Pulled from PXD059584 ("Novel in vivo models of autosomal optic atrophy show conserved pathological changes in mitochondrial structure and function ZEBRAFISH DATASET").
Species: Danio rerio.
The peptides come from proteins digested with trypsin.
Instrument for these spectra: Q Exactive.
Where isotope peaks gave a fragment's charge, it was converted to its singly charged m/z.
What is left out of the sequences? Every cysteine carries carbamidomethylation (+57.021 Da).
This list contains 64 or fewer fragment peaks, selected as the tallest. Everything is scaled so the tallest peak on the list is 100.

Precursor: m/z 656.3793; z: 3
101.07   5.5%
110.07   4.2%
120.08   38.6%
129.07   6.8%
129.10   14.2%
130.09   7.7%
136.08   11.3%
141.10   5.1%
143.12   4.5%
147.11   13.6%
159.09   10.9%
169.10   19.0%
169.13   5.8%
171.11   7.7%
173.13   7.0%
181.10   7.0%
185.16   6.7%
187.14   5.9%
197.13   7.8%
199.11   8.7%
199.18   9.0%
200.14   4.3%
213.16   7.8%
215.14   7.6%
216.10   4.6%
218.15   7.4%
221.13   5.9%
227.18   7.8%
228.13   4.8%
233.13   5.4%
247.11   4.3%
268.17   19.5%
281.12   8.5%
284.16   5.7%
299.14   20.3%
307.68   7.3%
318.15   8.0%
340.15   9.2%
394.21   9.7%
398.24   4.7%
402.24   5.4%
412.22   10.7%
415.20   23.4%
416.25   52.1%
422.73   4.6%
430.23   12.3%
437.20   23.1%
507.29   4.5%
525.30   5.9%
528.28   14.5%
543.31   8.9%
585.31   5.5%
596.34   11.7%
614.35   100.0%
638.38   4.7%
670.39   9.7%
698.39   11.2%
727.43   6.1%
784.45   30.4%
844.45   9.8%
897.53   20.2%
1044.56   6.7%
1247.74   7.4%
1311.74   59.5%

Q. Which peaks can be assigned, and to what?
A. a(2) at 101.07, b(2) at 129.07, y(1)-H2O at 129.10, y(1)-NH3 at 130.09, PA-CO internal at 141.10, AV-CO internal at 143.12, y(1) at 147.11, PA internal at 169.10, AV internal at 171.11, PT-H2O internal at 181.10, TI-CO internal at 187.14, TI-H2O internal at 197.13, PT internal at 199.11, IL-CO internal at 199.18, y(2)-H2O at 200.14, TI internal at 215.14, b(3) at 216.10, y(2) at 218.15, IL internal at 227.18, VM[Oxidation] internal at 247.11, PAV internal at 268.17, b(4)-H2O at 299.14, y(6)²⁺ at 307.68, AVM[Oxidation] internal at 318.15, y(4)-H2O at 398.24, a(5) at 402.24, b(5)-H2O at 412.22, PAVM[Oxidation] internal at 415.20, y(4) at 416.25, b(5) at 430.23, b(6)-H2O at 525.30, PAVM[Oxidation]L internal at 528.28, b(6) at 543.31, PAVM[Oxidation]LG internal at 585.31, y(6)-H2O at 596.34, y(6) at 614.35, b(7)-H2O at 638.38, y(7) at 727.43, y(8) at 784.45, y(9) at 897.53, y(10) at 1044.56, y(13)-CH4SO at 1247.74, y(13) at 1311.74

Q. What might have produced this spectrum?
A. AGSTILLPAVM[Oxidation]LGIPTPTAK
Confidence: 99%

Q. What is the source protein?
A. Titin isoform X1 (ttn.1, A0AC58GHJ4), residues 11803 to 11822.